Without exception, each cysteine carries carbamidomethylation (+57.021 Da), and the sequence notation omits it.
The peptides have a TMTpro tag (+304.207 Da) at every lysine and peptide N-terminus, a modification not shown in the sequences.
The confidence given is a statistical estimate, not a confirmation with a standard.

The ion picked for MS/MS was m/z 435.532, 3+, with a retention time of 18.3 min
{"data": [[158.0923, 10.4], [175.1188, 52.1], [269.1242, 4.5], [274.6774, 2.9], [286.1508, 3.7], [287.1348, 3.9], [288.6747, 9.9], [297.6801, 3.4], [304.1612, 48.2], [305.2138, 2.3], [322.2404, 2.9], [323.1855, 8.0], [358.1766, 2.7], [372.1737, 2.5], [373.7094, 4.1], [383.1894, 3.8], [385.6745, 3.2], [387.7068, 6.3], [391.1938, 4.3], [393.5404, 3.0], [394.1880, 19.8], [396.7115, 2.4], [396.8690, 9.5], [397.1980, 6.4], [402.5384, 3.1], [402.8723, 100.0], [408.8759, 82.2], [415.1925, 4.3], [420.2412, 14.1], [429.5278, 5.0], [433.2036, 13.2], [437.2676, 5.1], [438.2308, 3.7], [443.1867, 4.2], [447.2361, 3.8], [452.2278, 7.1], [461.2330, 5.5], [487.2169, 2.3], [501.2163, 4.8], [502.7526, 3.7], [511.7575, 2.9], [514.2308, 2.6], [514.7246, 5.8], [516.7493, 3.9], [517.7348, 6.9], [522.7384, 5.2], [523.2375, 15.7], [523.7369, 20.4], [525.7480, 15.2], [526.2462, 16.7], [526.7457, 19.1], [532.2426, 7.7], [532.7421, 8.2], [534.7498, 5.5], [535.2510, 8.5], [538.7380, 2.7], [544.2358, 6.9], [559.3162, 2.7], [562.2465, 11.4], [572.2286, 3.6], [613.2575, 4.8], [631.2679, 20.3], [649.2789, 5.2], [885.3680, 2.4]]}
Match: DRS[+79.9663]EEER
Estimated probability: 0.99
Next best: -
Modified residues: phosphorylation on S3
Molecular formula: C42[13C]7H83N14[15N]2O23P
Calculated mass: 1303.5730 Da
Intensity explained: 53%
Protein's organism: Homo sapiens
Measured neutral mass: 1303.574 Da
Labelled peaks:
ion	m/z
y1	175.12
y2	304.16
y3	433.20
y4	562.25
b1	420.24
b2++	288.67
b3++	372.17
b5++	501.22
y1-NH3	158.09
y2-H2O	286.15
y2-NH3	287.13
y3-H2O	415.19
y4-H2O	544.24
y5-H3PO4	631.27
y6-H3PO4++	394.19
b2-NH3	559.32
b3-H3PO4++	323.19
b4-H3PO4++	387.71
b5-H3PO4++	452.23
b6-H3PO4++	516.75
parent-H3PO4+++	402.87
parent-H2O+++	429.53
tag ion	305.21

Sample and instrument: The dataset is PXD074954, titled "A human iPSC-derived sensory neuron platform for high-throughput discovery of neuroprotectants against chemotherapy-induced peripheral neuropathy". organism=Homo sapiens. SDS lysis, reduction/alkylation, methanol/chloroform precipitation, Lys-C/trypsin digestion, Fe-NTA phosphopeptide enrichment, TMTpro 18plex labelling, high-pH reversed-phase fractionation into 24 fractions, LC-MS/MS on Orbitrap Ascend. Experimental condition: run type: fraction series; extract: Fe-NTA phosphopeptide enrichment; fraction: 5. The enzyme used for digestion was trypsin. Data were collected with HCD fragmentation on Orbitrap Ascend.